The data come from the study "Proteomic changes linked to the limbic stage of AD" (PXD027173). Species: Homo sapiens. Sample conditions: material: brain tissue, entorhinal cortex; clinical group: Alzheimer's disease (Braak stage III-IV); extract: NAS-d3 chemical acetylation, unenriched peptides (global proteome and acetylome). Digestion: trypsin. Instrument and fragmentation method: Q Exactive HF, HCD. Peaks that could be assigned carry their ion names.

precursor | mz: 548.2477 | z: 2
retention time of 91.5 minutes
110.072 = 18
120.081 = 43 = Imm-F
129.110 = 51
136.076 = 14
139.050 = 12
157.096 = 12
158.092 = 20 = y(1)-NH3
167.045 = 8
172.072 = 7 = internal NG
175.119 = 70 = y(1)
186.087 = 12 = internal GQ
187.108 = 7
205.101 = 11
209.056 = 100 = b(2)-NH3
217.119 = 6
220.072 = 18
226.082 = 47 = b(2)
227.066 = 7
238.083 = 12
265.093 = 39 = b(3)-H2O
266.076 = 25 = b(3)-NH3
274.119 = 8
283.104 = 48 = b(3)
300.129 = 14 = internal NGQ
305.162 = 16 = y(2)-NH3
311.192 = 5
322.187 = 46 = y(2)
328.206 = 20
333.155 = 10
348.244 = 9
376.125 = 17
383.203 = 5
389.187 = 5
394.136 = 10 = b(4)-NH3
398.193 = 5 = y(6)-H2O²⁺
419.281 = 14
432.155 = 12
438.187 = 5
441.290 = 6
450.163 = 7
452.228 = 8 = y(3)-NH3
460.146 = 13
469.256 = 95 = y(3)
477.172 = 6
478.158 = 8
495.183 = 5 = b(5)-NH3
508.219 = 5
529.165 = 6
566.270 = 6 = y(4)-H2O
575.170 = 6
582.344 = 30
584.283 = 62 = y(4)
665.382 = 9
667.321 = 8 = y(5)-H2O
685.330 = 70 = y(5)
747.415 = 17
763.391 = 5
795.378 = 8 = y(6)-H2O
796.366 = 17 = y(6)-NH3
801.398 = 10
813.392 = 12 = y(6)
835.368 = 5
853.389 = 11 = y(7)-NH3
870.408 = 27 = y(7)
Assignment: [-17.0265]-QNGQTDFFR
ID confidence: 99%
Mods: cyclisation to pyroglutamate on the N-terminus; Calculated monoisotopic mass: 1094.4781 Da; Mass error: +2.5 ppm; Intensity explained: 66%; Backbone bonds with an ion: 7 of 8; From protein: Tenascin-R (TNR, Q92752)